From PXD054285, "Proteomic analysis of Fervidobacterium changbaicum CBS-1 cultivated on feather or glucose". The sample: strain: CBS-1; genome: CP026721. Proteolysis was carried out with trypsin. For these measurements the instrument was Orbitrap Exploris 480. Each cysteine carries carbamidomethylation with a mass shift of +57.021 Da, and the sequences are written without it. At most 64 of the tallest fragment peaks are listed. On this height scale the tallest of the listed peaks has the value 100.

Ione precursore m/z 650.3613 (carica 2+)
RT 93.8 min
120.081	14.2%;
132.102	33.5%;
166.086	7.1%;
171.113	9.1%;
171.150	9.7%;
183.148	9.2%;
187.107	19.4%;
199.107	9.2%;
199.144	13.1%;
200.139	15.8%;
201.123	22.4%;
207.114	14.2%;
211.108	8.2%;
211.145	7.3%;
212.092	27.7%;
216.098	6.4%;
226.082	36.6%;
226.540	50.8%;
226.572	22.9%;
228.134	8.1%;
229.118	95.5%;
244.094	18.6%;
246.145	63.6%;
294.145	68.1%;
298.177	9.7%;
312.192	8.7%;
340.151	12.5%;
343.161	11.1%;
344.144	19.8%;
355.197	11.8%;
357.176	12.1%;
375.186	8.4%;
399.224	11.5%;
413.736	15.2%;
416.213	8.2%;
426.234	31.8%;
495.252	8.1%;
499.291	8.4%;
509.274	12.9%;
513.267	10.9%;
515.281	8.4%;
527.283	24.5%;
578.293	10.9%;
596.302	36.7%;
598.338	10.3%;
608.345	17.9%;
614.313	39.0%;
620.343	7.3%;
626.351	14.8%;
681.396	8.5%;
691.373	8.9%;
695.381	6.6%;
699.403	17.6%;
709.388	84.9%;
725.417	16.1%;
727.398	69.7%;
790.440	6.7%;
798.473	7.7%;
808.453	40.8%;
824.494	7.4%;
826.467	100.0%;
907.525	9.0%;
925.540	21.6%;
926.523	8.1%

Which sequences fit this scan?
TPLSGASIVVENL [0.99]

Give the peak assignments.
132.102 is y1; 171.113 is a2; 171.150 is int. VV-CO; 183.148 is int. PL-CO; 199.107 is b2; 199.144 is int. VV; 201.123 is int. LS; 211.145 is int. PL; 216.098 is int. SGA; 226.082 is int. EN-H2O; 228.134 is y2-H2O; 229.118 is y2-NH3; 244.094 is int. EN; 246.145 is y2; 298.177 is int. PLS; 312.192 is b3; 343.161 is int. VEN; 355.197 is int. PLSG; 357.176 is y3-H2O; 375.186 is y3; 399.224 is b4; 426.234 is int. PLSGA; 499.291 is a6; 509.274 is b6-H2O; 513.267 is int. PLSGAS; 527.283 is b6; 596.302 is b7-H2O; 614.313 is b7; 699.403 is a8; 709.388 is b8-H2O; 727.398 is b8; 798.473 is a9; 808.453 is b9-H2O; 826.467 is b9; 907.525 is b10-H2O; 925.540 is b10

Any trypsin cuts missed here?
There are none.